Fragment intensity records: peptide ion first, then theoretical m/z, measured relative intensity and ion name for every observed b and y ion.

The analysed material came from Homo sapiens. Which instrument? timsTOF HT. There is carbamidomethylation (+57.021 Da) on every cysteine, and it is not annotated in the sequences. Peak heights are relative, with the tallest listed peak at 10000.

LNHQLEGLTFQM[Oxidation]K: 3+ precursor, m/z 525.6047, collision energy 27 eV
#1 (228.134, 638) b(2)
#2 (247.130, 667) b(4) 2+
#3 (294.148, 2637) y(2)
#4 (303.672, 1044) b(5) 2+
#5 (335.665, 1318) y(5) 2+
#6 (365.193, 4175) b(3)
#7 (392.207, 1160) y(6) 2+
#8 (396.704, 2695) b(7) 2+
#9 (422.207, 2942) y(3)
#10 (453.246, 1841) b(8) 2+
#11 (493.252, 3508) b(4)
#12 (503.769, 1290) b(9) 2+
#13 (569.275, 2827) y(4)
#14 (606.336, 7407) b(5)
#15 (670.323, 10000) y(5)
#16 (674.340, 1116) y(11) 2+
#17 (731.361, 507) y(12) 2+
#18 (735.378, 3479) b(6)
#19 (783.407, 898) y(6)
#20 (792.400, 4783) b(7)
#21 (840.428, 4160) y(7)
#22 (905.484, 2347) b(8)
#23 (969.471, 1246) y(8)
#24 (1006.532, 522) b(9)
#25 (1082.555, 754) y(9)
#26 (1210.614, 464) y(10)
#27 (1281.659, 638) b(11)

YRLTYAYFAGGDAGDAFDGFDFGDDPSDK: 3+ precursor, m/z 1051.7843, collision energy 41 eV
#1 (446.225, 6616) y(4)
#2 (534.303, 3235) b(4)
#3 (539.771, 5000) b(8) 2+
#4 (561.251, 2646) y(5)
#5 (600.246, 6396) y(11) 2+
#6 (603.801, 4265) b(10) 2+
#7 (689.825, 5220) b(12) 2+
#8 (697.367, 3088) b(5)
#9 (725.344, 5146) b(13) 2+
#10 (733.300, 3750) y(7)
#11 (768.404, 6689) b(6)
#12 (811.368, 3896) b(15) 2+
#13 (824.326, 5664) y(15) 2+
#14 (846.886, 2869) b(16) 2+
#15 (852.837, 4780) y(16) 2+
#16 (880.368, 4265) y(8)
#17 (920.420, 7646) b(17) 2+
#18 (931.467, 4265) b(7)
#19 (977.934, 5586) b(18) 2+
#20 (995.395, 4265) y(9)
#21 (1006.445, 3235) b(19) 2+
#22 (1038.409, 2279) y(21) 2+
#23 (1078.536, 6543) b(8)
#24 (1079.979, 4043) b(20) 2+
#25 (1111.943, 4043) y(22) 2+
#26 (1137.492, 10000) b(21) 2+
#27 (1142.464, 2793) y(10)
#28 (1149.573, 2279) b(9)
#29 (1193.475, 5220) y(23) 2+
#30 (1199.485, 5220) y(11)
#31 (1206.594, 3970) b(10)
#32 (1228.993, 3677) y(24) 2+
#33 (1239.537, 2869) b(23) 2+
#34 (1297.051, 5664) b(24) 2+
#35 (1314.512, 1985) y(12)
#36 (1354.564, 4265) b(25) 2+
#37 (1378.643, 3235) b(12)
#38 (1449.680, 2573) b(13)
#39 (1621.728, 5737) b(15)

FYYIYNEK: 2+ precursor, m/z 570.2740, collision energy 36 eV
#1 (276.155, 2220) y(2)
#2 (311.139, 715) b(2)
#3 (390.198, 4644) y(3)
#4 (474.202, 740) b(3)
#5 (553.262, 10000) y(4)
#6 (587.286, 728) b(4)
#7 (666.346, 8120) y(5)
#8 (829.409, 1066) y(6)
#9 (992.472, 1543) y(7)

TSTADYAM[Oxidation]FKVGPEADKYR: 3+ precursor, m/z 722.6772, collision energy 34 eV
#1 (468.233, 8877) y(8) 2+
#2 (476.199, 7002) b(5)
#3 (845.917, 8125) y(14) 2+
#4 (903.430, 9126) y(15) 2+
#5 (935.458, 6499) y(8)
#6 (938.949, 8999) y(16) 2+
#7 (989.472, 10000) y(17) 2+
#8 (1032.988, 8374) y(18) 2+

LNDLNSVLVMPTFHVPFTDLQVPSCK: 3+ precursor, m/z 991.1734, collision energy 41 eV
#1 (343.161, 5688) b(3)
#2 (456.245, 6240) b(4)
#3 (491.228, 7432) y(4)
#4 (570.288, 5044) b(5)
#5 (590.297, 4495) y(5)
#6 (646.321, 4954) y(11) 2+
#7 (657.320, 3579) b(6)
#8 (756.389, 5322) b(7)
#9 (831.439, 2477) y(7)
#10 (840.943, 6328) b(15) 2+
#11 (869.473, 5137) b(8)
#12 (936.969, 6328) y(16) 2+
#13 (968.541, 3394) b(9)
#14 (1002.490, 7891) y(17) 2+
#15 (1052.024, 4587) y(18) 2+
#16 (1099.582, 4221) b(10)
#17 (1108.566, 10000) y(19) 2+
#18 (1158.100, 5044) y(20) 2+
#19 (1194.582, 6699) y(10)
#20 (1201.616, 3394) y(21) 2+
#21 (1258.637, 6699) y(22) 2+
#22 (1291.635, 4771) y(11)
#23 (1315.179, 2751) y(23) 2+
#24 (1372.693, 2111) y(24) 2+
#25 (1390.703, 6147) y(12)

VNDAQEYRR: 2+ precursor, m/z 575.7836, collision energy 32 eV
#1 (329.146, 5078) b(3)
#2 (331.220, 3999) y(2)
#3 (494.283, 2693) y(3)
#4 (623.326, 2922) y(4)
#5 (751.385, 6152) y(5)
#6 (822.422, 3230) y(6)
#7 (937.449, 10000) y(7)
#8 (1051.492, 4768) y(8)

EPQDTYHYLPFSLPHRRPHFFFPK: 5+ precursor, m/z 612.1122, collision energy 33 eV
#1 (244.166, 6172) y(2)
#2 (733.402, 8350) y(11) 2+
#3 (789.944, 10000) y(12) 2+
#4 (833.460, 7915) y(13) 2+
#5 (906.994, 6958) y(14) 2+
#6 (955.520, 7480) y(15) 2+
#7 (1012.062, 8696) y(16) 2+
#8 (1093.594, 5391) y(17) 2+

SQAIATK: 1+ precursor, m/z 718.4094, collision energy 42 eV
#1 (248.160, 2944) y(2)
#2 (287.135, 4863) b(3)
#3 (319.198, 10000) y(3)
#4 (400.219, 3425) b(4)
#5 (432.282, 3767) y(4)
#6 (471.256, 5410) b(5)
#7 (503.319, 5137) y(5)
#8 (572.304, 9727) b(6)

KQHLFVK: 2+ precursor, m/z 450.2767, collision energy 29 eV
#1 (246.181, 3464) y(2)
#2 (393.250, 5742) y(3)
#3 (506.334, 5146) y(4)
#4 (507.304, 6338) b(4)
#5 (643.393, 7427) y(5)
#6 (654.372, 10000) b(5)
#7 (753.441, 3960) b(6)
#8 (771.451, 6533) y(6)

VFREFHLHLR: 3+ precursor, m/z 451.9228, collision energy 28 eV
#1 (288.203, 7031) y(2)
#2 (403.245, 10000) b(3)
#3 (425.262, 6592) y(3)
#4 (532.288, 8901) b(4)
#5 (538.346, 6592) y(4)
#6 (627.846, 8569) y(9) 2+
#7 (679.356, 7803) b(5)
#8 (816.415, 4834) b(6)
#9 (929.499, 6924) b(7)

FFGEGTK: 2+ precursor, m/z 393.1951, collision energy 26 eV
#1 (248.160, 1512) y(2)
#2 (295.144, 756) b(2)
#3 (305.182, 2539) y(3)
#4 (434.225, 1423) y(4)
#5 (491.246, 1449) y(5)
#6 (638.314, 10000) y(6)